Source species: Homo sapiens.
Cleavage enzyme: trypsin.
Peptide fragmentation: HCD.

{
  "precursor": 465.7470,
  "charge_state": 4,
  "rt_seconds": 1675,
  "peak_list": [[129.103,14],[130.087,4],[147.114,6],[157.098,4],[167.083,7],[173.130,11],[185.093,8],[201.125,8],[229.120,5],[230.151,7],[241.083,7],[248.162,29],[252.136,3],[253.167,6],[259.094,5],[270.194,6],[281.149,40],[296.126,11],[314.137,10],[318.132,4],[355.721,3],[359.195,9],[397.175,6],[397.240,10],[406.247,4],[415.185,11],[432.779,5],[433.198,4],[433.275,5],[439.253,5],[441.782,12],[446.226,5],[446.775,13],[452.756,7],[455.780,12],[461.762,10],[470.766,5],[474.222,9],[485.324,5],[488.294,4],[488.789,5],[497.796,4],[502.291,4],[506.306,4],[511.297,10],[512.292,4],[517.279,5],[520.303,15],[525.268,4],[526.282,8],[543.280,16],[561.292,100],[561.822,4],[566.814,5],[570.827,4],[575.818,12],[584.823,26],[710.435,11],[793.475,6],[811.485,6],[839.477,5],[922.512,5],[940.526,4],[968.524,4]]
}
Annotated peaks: y(1)-18 (129.10), y(1)-17 (130.09), y(1) (147.11), int PS-28 (157.10), int PS-18 (167.08), int TV-28 (173.13), int PS (185.09), int TV (201.13), int VE (229.12), y(2)-18 (230.15), int EE-18 (241.08), y(2) (248.16), b(2)-17 (253.17), int EE (259.09), b(2) (270.19), y(5)^2+ (281.15), int PSE-18 (296.13), int PSE (314.14), int SET (318.13), b(7)^2+ (355.72), y(3)-18 (359.20), b(8)-18^2+ (397.24), b(8)^2+ (406.25), int PSET (415.19), y(4)-18 (446.23), b(9)-18^2+ (446.78), b(9)^2+ (455.78), b(4) (485.32), b(10)-18^2+ (511.30), b(10)^2+ (520.30), y(5)-18 (543.28), y(5) (561.29), b(11)-18^2+ (575.82), b(11)^2+ (584.82), b(7) (710.44), b(8)-18 (793.48), b(8) (811.49)
Top hit: LRSKGPATVEEMPSETK 99%
Elemental formula: C78H134N22O28S | Theoretical neutral mass: 1858.9459 Da | Mass error: +7.0 ppm | Matched intensity: 76% | Neutral mass: 1858.959 Da | Residues the ladder does not order: L1-R2, S3-K4, G5-A7, P13-E15